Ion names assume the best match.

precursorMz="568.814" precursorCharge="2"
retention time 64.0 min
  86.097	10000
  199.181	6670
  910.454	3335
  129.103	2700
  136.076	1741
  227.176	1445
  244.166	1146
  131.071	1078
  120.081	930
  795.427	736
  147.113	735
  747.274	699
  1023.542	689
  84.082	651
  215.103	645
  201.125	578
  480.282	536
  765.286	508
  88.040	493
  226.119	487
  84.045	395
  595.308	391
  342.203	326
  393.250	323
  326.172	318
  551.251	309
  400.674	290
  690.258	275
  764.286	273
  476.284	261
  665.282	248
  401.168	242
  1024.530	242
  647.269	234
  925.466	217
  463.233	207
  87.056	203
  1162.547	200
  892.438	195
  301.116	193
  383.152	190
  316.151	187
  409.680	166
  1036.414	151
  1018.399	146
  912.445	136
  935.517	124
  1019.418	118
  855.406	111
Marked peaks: 147.113 [y1]; 393.250 [y3]; 480.282 [y4]; 595.308 [y5]; 795.427 [y7]; 910.454 [y8]; 1023.542 [y9]; 227.176 [b2]; 342.203 [b3]; 129.103 [y1-H2O]; 892.438 [y8-H2O]; 199.181 [a2]; 201.125 [SI internal]; 316.151 [IDS internal]; 84.082 [K-NH3 immonium]; 86.097 [L/I immonium]; 88.040 [D immonium]; 120.081 [F immonium]
Likeliest peptide: IIDSIDSFVK - 99%
Modified residues: none
Molecular formula: C52H85N11O17
Calculated monoisotopic mass: 1135.6125 Da
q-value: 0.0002

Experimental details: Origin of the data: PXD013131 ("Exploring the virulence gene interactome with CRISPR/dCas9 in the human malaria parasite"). The origin of the sample is Plasmodium falciparum 3D7. The study identifies proteins associated with var virulence gene regulatory elements in Plasmodium falciparum by targeting a tagged, catalytically inactive Cas9 to var promoters or introns, cross-linking, and immunoprecipitating chromatin for label-free proteomics. A non-targeted dCas9 strain served as background control, with replicate immunoprecipitations per strain. Sample conditions: strain: 3D7. For digestion, trypsin was used. Fragmentation was carried out by HCD, with Q Exactive HF-X as the instrument.